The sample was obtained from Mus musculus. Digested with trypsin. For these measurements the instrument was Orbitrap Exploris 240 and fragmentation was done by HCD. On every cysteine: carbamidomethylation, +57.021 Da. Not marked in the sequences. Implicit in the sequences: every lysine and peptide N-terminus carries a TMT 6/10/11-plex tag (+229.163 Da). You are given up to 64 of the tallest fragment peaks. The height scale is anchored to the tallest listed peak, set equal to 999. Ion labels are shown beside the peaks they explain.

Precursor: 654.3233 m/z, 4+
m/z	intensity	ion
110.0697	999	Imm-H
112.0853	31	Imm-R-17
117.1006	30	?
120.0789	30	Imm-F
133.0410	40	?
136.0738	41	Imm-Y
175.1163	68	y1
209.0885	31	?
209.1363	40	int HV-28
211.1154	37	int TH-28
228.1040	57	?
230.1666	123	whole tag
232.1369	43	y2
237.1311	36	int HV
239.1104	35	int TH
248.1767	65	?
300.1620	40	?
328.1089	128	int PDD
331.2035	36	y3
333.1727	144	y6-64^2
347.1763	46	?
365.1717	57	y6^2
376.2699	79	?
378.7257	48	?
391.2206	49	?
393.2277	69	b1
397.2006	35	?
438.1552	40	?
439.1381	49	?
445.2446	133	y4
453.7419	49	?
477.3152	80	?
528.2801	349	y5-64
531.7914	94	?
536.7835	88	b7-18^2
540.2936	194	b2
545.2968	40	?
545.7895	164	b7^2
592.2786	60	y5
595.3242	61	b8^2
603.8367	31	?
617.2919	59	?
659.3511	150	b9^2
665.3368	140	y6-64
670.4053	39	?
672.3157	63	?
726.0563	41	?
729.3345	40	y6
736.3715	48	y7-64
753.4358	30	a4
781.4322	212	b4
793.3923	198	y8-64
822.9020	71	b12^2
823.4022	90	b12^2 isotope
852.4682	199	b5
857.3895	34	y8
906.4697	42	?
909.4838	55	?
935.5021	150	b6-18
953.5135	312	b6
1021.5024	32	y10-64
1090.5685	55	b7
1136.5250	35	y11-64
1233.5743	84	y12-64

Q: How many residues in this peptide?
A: 21 residues in total.

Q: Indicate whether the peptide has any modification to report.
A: Yes, it carries oxidation on M17.

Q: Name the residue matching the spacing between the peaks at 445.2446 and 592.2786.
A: gap=147.0340; residue=methionine (M) with oxidation; residue mass=147.0354

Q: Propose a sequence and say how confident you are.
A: YFLQATHVQPDDIGAHM(+15.99)NVGR (confidence 99%)

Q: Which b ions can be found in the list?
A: b1, b2, b4, b5, b6, b7, b8, b9 and b12.

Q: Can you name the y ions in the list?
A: y1, y2, y3, y4, y5, y6 and y8.

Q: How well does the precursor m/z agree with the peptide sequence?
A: Calculation gives m/z 654.3313, hence an error of -12.2 ppm.